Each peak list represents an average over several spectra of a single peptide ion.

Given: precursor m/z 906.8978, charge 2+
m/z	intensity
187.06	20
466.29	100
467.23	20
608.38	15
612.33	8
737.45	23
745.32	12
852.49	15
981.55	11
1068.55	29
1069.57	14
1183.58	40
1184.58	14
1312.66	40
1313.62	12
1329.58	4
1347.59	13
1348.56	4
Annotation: 187.06 -> b2 | 466.29 -> y4 | 467.23 -> y4 13C | 608.38 -> y6 | 612.33 -> b6-H2O | 737.45 -> y7 | 745.32 -> b7 | 852.49 -> y8 | 981.55 -> y9 | 1068.55 -> y10 | 1069.57 -> y10 13C | 1183.58 -> y11 | 1184.58 -> y11 13C | 1312.66 -> y12 | 1313.62 -> y12 13C | 1329.58 -> b13-H2O | 1347.59 -> b13 | 1348.56 -> b13 13C
First choice: GEGEKEDSEDEAAPPPR (confidence 0.99)
Modified residues: none
Monoisotopic mass: 1811.7810 Da
Intensity explained: 100%
Cleavages seen: 9 of 16
Residues the ladder does not order: G1-E2, G3-K5, P14-R17

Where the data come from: Source species: Zea mays. Dissociation method: HCD. Fragment m/z values are accurate only to about 0.5.